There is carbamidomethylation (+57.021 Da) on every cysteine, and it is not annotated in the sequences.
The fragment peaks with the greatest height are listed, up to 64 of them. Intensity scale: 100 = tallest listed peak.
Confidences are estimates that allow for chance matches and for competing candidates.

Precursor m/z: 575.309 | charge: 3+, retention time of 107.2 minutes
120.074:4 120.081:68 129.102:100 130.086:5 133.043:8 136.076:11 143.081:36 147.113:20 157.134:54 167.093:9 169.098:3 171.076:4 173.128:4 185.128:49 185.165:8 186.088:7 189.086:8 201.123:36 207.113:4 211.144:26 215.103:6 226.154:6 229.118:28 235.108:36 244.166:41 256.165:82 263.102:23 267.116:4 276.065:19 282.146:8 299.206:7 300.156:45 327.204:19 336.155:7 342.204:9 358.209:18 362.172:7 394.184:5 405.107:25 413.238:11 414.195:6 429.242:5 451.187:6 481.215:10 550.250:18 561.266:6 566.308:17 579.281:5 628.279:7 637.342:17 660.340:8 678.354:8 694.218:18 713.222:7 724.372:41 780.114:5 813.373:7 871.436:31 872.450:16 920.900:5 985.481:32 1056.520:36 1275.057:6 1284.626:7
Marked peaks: 147.113 [y(1) +K], 244.166 [y(2) +P], 358.209 [y(3) +N], 429.242 [y(4) +A], 566.308 [y(5) +H], 637.342 [y(6) +A], 724.372 [y(7) +S], 871.436 [y(8) +F], 985.481 [y(9) +N], 1056.520 [y(10) +A], 1284.626 [y(12) +DL], 143.081 [b(2) +AA], 256.165 [b(3) +L], 327.204 [b(4) +A], 129.102 [y(1)-H2O], 130.086 [y(1)-NH3], 226.154 [y(2)-H2O], 299.206 [a(4)], 300.156 [internal ALD], 342.204 [internal LDL], 394.184 [internal AHAN], 413.238 [internal LALD], 120.081 [imm F]
Shortlist:
  AALALDLANFSAHANPK: near certain, 99%
PTMs: none
Formula: C77H122N22O23
Monoisotopic mass: 1722.9053 Da
Intensity explained: 55%
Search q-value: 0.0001

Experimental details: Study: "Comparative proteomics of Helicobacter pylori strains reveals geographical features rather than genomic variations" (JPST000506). Experimental condition: organism: Helicobacter pylori. The peptides result from digestion with trypsin.